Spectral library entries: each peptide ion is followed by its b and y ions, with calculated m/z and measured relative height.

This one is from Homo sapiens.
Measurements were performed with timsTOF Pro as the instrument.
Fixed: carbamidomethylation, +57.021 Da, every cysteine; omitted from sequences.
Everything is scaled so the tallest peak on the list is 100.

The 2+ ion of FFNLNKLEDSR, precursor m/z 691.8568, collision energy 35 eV
262.151 | 35 (y2); 409.187 | 36 (b3); 506.221 | 53 (y4); 522.271 | 72 (b4); 619.305 | 47 (y5)
747.400 | 34 (y6); 861.442 | 73 (y7); 974.527 | 58 (y8); 1088.569 | 100 (y9); 1121.563 | 41 (b9)

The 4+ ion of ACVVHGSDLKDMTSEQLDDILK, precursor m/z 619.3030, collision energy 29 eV
260.197 | 24 (y2); 373.281 | 32 (y3); 430.212 | 50 (b4); 488.308 | 21 (y4); 567.271 | 46 (b5)
591.782 | 55 (b11^2); 603.335 | 100 (y5); 624.292 | 70 (b6); 657.302 | 62 (b12^2); 716.419 | 65 (y6)
768.385 | 63 (y13^2); 815.864 | 69 (b15^2); 826.351 | 43 (b8); 844.477 | 59 (y7); 879.893 | 66 (b16^2)
882.440 | 73 (y15^2); 939.435 | 38 (b9); 954.467 | 59 (y17^2); 973.520 | 25 (y8); 1182.557 | 51 (b11)
1407.667 | 45 (y12)

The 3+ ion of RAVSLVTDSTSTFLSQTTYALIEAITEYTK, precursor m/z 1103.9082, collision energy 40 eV
411.224 | 82 (y3); 515.780 | 34 (b10^2); 527.330 | 48 (b5); 540.266 | 98 (y4); 626.398 | 54 (b6)
641.314 | 96 (y5); 727.446 | 54 (b7); 739.896 | 54 (b14^2); 754.398 | 34 (y6); 783.412 | 49 (b15^2)
825.435 | 82 (y7); 842.473 | 33 (b8); 847.441 | 37 (b16^2); 897.965 | 82 (b17^2); 916.470 | 41 (y16^2)
948.489 | 33 (b18^2); 954.478 | 23 (y8); 1030.021 | 66 (b19^2); 1030.553 | 48 (b10); 1065.539 | 58 (b20^2)
1067.562 | 52 (y9); 1117.585 | 11 (b11); 1122.081 | 24 (b21^2); 1178.623 | 86 (b22^2); 1180.646 | 27 (y10)
1243.145 | 10 (b23^2); 1251.683 | 26 (y11); 1278.663 | 100 (b24^2); 1365.701 | 12 (b13); 1414.746 | 24 (y12)
1450.250 | 60 (b27^2); 1478.785 | 24 (b14); 1616.842 | 26 (y14)

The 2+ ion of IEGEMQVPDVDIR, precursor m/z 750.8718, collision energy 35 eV
243.134 | 20 (b2); 288.203 | 41 (y2); 300.155 | 30 (b3); 403.230 | 22 (y3); 429.198 | 20 (b4)
502.298 | 31 (y4); 560.238 | 31 (b5); 617.325 | 20 (y5); 688.297 | 38 (b6); 714.378 | 100 (y6)
787.365 | 55 (b7); 813.446 | 27 (y7); 941.505 | 21 (y8); 999.445 | 12 (b9); 1072.546 | 48 (y9)
1201.588 | 11 (y10); 1258.610 | 22 (y11); 1387.652 | 14 (y12)

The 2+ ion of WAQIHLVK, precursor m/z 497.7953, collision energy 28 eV
258.124 | 100 (b2); 359.265 | 38 (y3); 386.182 | 22 (b3); 496.324 | 48 (y4); 499.266 | 22 (b4)
609.408 | 53 (y5); 636.325 | 10 (b5); 737.467 | 44 (y6); 808.504 | 69 (y7); 848.478 | 25 (b7)

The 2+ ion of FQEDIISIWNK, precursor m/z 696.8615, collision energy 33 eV
261.156 | 14 (y2); 276.134 | 97 (b2); 447.235 | 73 (y3); 520.204 | 58 (b4); 560.319 | 100 (y4)
633.288 | 78 (b5); 647.351 | 92 (y5); 760.435 | 31 (y6); 833.404 | 42 (b7); 873.519 | 17 (y7)
946.488 | 36 (b8); 988.546 | 14 (y8); 1117.589 | 62 (y9); 1245.647 | 16 (y10)

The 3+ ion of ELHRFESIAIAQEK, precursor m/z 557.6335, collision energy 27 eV
404.214 | 78 (y3); 475.251 | 49 (y4); 634.343 | 100 (b11^2); 659.372 | 70 (y6); 772.456 | 27 (y7)
859.488 | 27 (y8); 1012.521 | 27 (b8)

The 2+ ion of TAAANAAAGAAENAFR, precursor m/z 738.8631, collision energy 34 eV
244.129 | 47 (b3); 315.166 | 76 (b4); 322.187 | 54 (y2); 429.209 | 46 (b5); 500.246 | 100 (b6)
507.267 | 32 (y4); 571.283 | 61 (b7); 636.310 | 47 (y5); 642.321 | 39 (b8); 699.342 | 41 (b9)
707.347 | 92 (y6); 770.379 | 18 (b10); 778.384 | 39 (y7); 835.406 | 94 (y8); 906.443 | 53 (y9)
977.480 | 78 (y10); 1048.517 | 42 (y11); 1084.502 | 10 (b13); 1162.560 | 19 (y12); 1233.597 | 28 (y13)
1304.634 | 66 (y14)

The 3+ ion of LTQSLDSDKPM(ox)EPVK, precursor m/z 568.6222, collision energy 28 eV
430.230 | 64 (b4); 543.314 | 39 (b5); 681.334 | 15 (y12^2); 745.364 | 92 (y13^2); 795.888 | 100 (y14^2)
1085.547 | 30 (b10)